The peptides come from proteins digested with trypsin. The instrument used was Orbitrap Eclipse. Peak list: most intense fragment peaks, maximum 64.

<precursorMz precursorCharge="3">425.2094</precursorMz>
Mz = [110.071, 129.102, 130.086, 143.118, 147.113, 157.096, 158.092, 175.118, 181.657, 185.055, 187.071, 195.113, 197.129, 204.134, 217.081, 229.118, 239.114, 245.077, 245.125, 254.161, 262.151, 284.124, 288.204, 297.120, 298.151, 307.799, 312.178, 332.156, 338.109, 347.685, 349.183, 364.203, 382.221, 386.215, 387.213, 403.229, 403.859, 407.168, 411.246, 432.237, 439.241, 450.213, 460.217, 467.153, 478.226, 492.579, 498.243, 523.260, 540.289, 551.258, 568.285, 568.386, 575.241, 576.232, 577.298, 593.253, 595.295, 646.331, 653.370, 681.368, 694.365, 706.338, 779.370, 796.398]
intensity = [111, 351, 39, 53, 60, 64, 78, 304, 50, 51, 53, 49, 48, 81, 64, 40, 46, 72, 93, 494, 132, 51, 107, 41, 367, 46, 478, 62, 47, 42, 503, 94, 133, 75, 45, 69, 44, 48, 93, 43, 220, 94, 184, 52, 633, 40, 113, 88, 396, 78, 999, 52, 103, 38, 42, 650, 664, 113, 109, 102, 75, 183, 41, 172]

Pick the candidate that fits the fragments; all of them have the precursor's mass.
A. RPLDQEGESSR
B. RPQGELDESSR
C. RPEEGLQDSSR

Choice B, RPQGELDESSR.

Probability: 0.99
Marked peaks: {"y1-NH3": 158.092, "y1": 175.118, "int. GE": 187.071, "int. ES": 217.081, "int. LD": 229.118, "int. DE": 245.077, "y2-NH3": 245.125, "b2": 254.161, "y2": 262.151, "y3-NH3": 332.156, "y3": 349.183, "b3": 382.221, "a4": 411.246, "b4": 439.241, "y4-H2O": 460.217, "y4": 478.226, "a5": 540.289, "b5-NH3": 551.258, "b5": 568.285, "y5-H2O": 575.241, "y5-NH3": 576.232, "y5": 593.253, "a6": 653.370, "b6": 681.368, "y6": 706.338, "b7-NH3": 779.370, "b7": 796.398}